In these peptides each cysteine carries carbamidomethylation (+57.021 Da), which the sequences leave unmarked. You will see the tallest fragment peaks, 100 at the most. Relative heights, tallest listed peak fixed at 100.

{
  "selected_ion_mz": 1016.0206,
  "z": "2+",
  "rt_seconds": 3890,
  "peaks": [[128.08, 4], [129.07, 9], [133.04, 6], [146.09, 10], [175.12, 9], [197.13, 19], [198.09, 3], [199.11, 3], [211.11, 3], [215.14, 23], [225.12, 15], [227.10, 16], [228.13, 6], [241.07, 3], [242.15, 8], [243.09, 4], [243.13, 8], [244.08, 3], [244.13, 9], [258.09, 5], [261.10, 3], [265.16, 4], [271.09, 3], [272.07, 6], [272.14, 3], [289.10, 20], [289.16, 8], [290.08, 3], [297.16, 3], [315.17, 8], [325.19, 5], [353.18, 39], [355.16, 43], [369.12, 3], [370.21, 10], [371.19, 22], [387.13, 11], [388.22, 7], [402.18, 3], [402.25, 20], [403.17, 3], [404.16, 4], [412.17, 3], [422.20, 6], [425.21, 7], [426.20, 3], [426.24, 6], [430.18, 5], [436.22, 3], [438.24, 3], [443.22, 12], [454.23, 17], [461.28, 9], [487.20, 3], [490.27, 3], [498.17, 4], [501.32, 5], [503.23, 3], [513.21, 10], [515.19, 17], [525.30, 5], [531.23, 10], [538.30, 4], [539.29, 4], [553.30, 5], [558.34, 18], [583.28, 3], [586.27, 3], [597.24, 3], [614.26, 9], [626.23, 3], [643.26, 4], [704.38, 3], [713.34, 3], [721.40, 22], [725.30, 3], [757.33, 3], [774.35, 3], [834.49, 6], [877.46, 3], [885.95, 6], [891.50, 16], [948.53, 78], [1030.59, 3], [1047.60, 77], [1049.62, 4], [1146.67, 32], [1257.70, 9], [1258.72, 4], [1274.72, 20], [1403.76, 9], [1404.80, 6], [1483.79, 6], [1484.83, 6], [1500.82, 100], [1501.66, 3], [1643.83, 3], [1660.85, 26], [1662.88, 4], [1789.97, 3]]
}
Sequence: EIQCPEQVVGGIYGVLNR
How sure: 99%
Also possible: n/a
Mods: only the fixed ones | Monoisotopic mass: 2030.0255 Da | Precursor mass error: +0.6 ppm | Matched intensity: 73% | Cleavages seen: 16 of 17 | Species: Homo sapiens | Observed mass: 2030.027 Da | Order taken from the database: E1-I2
Fragment matches:
m/z 133.04: Imm-C(cam)
m/z 175.12: y1+
m/z 199.11: internal PE-CO
m/z 215.14: a2+
m/z 225.12: b2-H2O+
m/z 227.10: internal PE
m/z 228.13: internal QV
m/z 242.15: internal IQ
m/z 243.13: b2+
m/z 258.09: internal CP
m/z 261.10: internal QC-CO
m/z 272.14: y2-NH3+
m/z 289.10: internal QC
m/z 289.16: y2+
m/z 353.18: b3-H2O+
m/z 355.16: internal PEQ
m/z 369.12: internal CPE-H2O
m/z 371.19: b3+
m/z 387.13: internal CPE
m/z 402.18: internal IQC
m/z 402.25: y3+
m/z 454.23: internal PEQV
m/z 501.32: y4+
m/z 503.23: a4+
m/z 513.21: b4-H2O+
m/z 515.19: internal QCPE
m/z 531.23: b4+
m/z 553.30: internal PEQVV
m/z 558.34: y5+
m/z 721.40: y6+
m/z 834.49: y7+
m/z 885.95: y16-H2O++
m/z 891.50: y8+
m/z 948.53: y9+
m/z 1047.60: y10+
m/z 1146.67: y11+
m/z 1257.70: y12-NH3+
m/z 1274.72: y12+
m/z 1403.76: y13+
m/z 1483.79: y14-NH3+
m/z 1500.82: y14+
m/z 1643.83: y15-NH3+
m/z 1660.85: y15+

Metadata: The sample originates from Homo sapiens. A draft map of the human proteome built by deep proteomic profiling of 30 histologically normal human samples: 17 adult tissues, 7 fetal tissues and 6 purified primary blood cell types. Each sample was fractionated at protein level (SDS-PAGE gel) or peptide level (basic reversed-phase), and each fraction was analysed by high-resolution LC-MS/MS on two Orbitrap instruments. Note that fragmentation was by HCD.